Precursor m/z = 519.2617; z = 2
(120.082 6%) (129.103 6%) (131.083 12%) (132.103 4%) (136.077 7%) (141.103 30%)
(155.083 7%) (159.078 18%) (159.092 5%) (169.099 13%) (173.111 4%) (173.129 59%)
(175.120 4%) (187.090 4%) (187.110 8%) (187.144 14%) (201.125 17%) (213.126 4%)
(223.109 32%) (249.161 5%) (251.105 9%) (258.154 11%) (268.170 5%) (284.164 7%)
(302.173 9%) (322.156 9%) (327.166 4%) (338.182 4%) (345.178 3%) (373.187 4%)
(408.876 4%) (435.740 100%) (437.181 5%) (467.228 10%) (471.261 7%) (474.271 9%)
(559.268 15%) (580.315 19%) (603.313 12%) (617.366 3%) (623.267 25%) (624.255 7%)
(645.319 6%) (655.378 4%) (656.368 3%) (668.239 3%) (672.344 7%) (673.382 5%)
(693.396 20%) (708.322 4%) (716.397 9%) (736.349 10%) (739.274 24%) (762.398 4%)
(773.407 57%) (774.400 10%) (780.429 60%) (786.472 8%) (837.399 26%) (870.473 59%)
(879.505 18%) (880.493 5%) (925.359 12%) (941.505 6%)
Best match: SITLWDM[Oxidation]R (confidence 99%)
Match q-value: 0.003
Protein match: sulfate adenylyltransferase (SAMN02745219_03055, A0A1M6L4S9)
Protein positions: 266-273
Measured neutral mass: 1036.509 Da
Termini: one end was not made by the enzyme
Peak identities: 175.120 y1, 322.156 y2, 437.181 y3, 623.267 y4, 736.349 y5, 837.399 y6, 201.125 b2, 302.173 b3, 373.187 y3-CH4SO, 559.268 y4-CH4SO, 467.228 y7-NH3++, 284.164 b3-H2O, 173.129 a2, 159.092 Imm-W

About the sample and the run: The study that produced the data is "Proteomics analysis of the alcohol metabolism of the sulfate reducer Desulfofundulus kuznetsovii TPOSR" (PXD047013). The sample was prepared from Desulfofundulus sp. TPOSR. Experimental condition: strain: TPOSR (DSM 110707); genome: GCF_011393055.1; material: cells; treatment: methanol (20 mM) as electron donor; time: mid-exponential phase. Proteolysis was carried out with trypsin. MS instrument: Orbitrap Exploris 480 | fragmentation: HCD.